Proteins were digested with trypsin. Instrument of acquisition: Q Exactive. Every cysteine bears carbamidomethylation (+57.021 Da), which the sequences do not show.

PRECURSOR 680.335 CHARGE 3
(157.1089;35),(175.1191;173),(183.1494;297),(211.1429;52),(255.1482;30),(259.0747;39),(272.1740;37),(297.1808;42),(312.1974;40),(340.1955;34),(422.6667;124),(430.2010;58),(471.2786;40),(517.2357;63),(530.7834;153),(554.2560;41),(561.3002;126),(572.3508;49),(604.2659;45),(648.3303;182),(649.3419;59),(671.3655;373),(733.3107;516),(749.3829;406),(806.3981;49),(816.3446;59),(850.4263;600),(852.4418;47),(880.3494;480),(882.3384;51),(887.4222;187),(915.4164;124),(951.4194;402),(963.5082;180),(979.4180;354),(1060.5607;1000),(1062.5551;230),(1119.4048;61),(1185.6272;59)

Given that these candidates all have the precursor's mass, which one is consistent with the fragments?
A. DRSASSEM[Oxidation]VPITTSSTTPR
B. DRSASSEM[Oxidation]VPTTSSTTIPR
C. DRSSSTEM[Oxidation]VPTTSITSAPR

Best fit: A

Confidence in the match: confident
Ions assigned:
- y1, 175.1191
- y2, 272.1740
- y5, 561.3002
- y6, 648.3303
- y7, 749.3829
- y8, 850.4263
- y9, 963.5082
- y10, 1060.5607
- y10++, 530.7834
- b4, 430.2010
- b5, 517.2357
- b6, 604.2659
- b7, 733.3107
- b8, 880.3494
- b9, 979.4180
- y1-H2O, 157.1089
- y2-NH3, 255.1482
- b8-CH4SO, 816.3446
- b9-CH4SO, 915.4164
- a9, 951.4194
- int. PI-CO, 183.1494
- int. PI, 211.1429